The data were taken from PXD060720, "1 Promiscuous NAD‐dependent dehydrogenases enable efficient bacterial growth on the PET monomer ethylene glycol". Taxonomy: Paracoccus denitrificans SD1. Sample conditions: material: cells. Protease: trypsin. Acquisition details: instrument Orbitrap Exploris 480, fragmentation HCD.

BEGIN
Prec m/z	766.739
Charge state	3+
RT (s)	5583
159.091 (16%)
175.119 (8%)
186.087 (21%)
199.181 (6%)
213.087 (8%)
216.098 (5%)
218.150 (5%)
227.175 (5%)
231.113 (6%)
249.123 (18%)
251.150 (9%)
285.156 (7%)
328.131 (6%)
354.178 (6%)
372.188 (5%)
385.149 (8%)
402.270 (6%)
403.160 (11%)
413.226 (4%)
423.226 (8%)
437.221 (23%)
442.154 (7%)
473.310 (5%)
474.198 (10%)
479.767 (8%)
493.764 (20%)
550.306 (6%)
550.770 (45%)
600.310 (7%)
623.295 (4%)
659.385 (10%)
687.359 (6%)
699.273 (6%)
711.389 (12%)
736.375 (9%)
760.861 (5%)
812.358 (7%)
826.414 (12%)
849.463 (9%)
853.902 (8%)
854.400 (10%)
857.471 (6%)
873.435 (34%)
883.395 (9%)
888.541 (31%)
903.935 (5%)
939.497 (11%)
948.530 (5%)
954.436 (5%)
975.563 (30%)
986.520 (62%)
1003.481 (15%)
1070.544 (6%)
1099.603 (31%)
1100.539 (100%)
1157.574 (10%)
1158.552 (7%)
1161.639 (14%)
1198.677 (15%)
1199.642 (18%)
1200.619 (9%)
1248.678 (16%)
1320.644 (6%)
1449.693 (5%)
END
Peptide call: LHPQGPGWLIVPDGGDWALAAK
Probability correct: 0.99
PTMs: none | Chemical formula: C108H160N28O28 | Theoretical neutral mass: 2297.1957 Da | Explained intensity: 52% | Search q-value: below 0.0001 | Protein match: Precorrin-3B synthase (Pden_2533, A1B526) | Residues: 151-172 | Precursor neutral mass: 2297.195 Da | Residues whose order the peaks leave open: L1-H2, P3-G7, D13-D16, L19-A20, A21-K22
Peak annotations: 1100.539 (y11); 986.520 (b9); 550.770 (y11²⁺); 873.435 (b8); 1099.603 (b10); 437.221 (b8²⁺); 493.764 (b9²⁺); 159.091 (imm(W)); 1198.677 (b11); 1003.481 (y10); 659.385 (y6); 251.150 (b2); 213.087 (internal PD); 600.310 (y12²⁺); 442.154 (internal PDGGD); 550.306 (b10²⁺); 402.270 (y4); 687.359 (b7); 199.181 (internal LI-CO); 227.175 (internal LI); 473.310 (y5); 218.150 (y2); 623.295 (internal PQGPGW)
Probably mixed in: ANVSWSPGSLVLFR/2 at m/z 766.91, with 175.119 (y1); 186.087 (b2); 285.156 (b3); 372.188 (b4); 975.563 (y9); 1161.639 (y10); 1248.678 (y11)